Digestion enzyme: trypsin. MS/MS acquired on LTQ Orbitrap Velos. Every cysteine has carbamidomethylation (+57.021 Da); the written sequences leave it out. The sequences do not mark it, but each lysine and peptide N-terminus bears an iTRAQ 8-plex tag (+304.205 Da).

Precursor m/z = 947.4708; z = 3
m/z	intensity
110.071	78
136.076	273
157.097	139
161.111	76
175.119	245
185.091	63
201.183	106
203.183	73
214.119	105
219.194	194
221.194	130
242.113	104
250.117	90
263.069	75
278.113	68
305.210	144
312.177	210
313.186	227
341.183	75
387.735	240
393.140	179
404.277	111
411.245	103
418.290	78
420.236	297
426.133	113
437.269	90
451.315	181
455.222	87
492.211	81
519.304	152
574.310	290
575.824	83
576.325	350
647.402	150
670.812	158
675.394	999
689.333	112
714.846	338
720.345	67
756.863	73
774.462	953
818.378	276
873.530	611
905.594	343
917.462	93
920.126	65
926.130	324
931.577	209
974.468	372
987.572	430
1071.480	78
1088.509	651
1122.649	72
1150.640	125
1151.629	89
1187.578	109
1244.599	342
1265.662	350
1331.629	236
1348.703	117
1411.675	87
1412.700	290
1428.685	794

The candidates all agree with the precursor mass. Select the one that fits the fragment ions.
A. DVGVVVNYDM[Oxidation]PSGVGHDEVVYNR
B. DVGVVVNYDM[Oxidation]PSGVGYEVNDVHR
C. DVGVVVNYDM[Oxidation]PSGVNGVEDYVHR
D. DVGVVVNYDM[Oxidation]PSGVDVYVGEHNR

Which one? C, DVGVVVNYDM[Oxidation]PSGVNGVEDYVHR. Count of matched b and y ions: 17 for A, 19 for B, 23 for C and 17 for D.

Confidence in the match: high
Peak assignments: 175.119 (y1) | 312.177 (y2) | 411.245 (y3) | 574.310 (y4) | 689.333 (y5) | 818.378 (y6) | 974.468 (y8) | 1088.509 (y9) | 1187.578 (y10) | 1244.599 (y11) | 1331.629 (y12) | 1428.685 (y13) | 714.846 (y13++) | 420.236 (b1) | 519.304 (b2) | 576.325 (b3) | 675.394 (b4) | 774.462 (b5) | 873.530 (b6) | 987.572 (b7) | 1150.640 (b8) | 1265.662 (b9) | 1412.700 (b10) | 1071.480 (y9-NH3) | 1348.703 (b10-CH4SO) | 647.402 (a4) | 1122.649 (a8) | 926.130 (parent-CH4SO+++) | 157.097 (internal VG) | 185.091 (internal PS) | 214.119 (internal VN) | 242.113 (internal PSG) | 250.117 (internal NY-CO) | 263.069 (internal DM[Oxidation]) | 278.113 (internal NY) | 313.186 (internal VVN) | 341.183 (internal PSGV) | 393.140 (internal NYD) | 426.133 (internal YDM[Oxidation]) | 455.222 (internal PSGVN) | 492.211 (internal VNYD) | 110.071 (immonium H) | 136.076 (immonium Y) | 305.210 (cleaved tag)